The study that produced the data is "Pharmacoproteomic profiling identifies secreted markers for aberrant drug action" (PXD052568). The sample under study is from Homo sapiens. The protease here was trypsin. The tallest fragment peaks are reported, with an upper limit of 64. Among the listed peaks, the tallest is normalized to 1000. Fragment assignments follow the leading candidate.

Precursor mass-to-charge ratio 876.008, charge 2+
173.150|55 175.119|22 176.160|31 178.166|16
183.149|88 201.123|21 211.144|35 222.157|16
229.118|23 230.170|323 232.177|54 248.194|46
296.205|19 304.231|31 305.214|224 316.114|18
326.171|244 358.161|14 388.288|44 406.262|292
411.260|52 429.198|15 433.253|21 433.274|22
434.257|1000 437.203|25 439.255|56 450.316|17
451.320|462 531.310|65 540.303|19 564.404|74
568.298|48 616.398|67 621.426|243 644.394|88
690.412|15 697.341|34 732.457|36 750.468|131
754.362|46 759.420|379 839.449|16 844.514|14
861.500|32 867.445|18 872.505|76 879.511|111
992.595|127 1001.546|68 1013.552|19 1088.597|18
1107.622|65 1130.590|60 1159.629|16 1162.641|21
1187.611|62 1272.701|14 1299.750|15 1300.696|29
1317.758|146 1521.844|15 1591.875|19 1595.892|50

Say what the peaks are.
- 451.320: y1 +K(tmtpro)
- 564.404: y2 +I
- 621.426: y3 +G
- 750.468: y4 +E
- 879.511: y5 +E
- 992.595: y6 +I
- 1107.622: y7 +D
- 1317.758: y9 +PI
- 434.257: b1 +(tmtpro)-E
- 531.310: b2 +P
- 644.394: b3 +I
- 759.420: b4 +D
- 872.505: b5 +I
- 1001.546: b6 +E
- 1130.590: b7 +E
- 1187.611: b8 +G
- 1300.696: b9 +I
- 732.457: y4-H2O
- 861.500: y5-H2O
- 1299.750: y9-H2O
- 406.262: a1
- 616.398: a3
- 844.514: a5
- 1272.701: a9
- 183.149: int PI-CO
- 201.123: int ID-CO
- 211.144: int PI
- 229.118: int ID
- 316.114: int EEG
- 326.171: int PID
- 358.161: int DIE
- 429.198: int IEEG
- 439.255: int PIDI
- 568.298: int PIDIE
- 697.341: int PIDIEE
- 305.214: cleaved tag

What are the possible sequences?
(tmtpro)-EPIDIEEGIK(tmtpro) 99%

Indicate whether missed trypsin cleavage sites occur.
The peptide contains none.

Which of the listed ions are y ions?
y1, y2, y3, y4, y5, y6, y7 and y9.

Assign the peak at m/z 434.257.
m/z 434.257 represents b1, namely the first residue (E), charge 1+.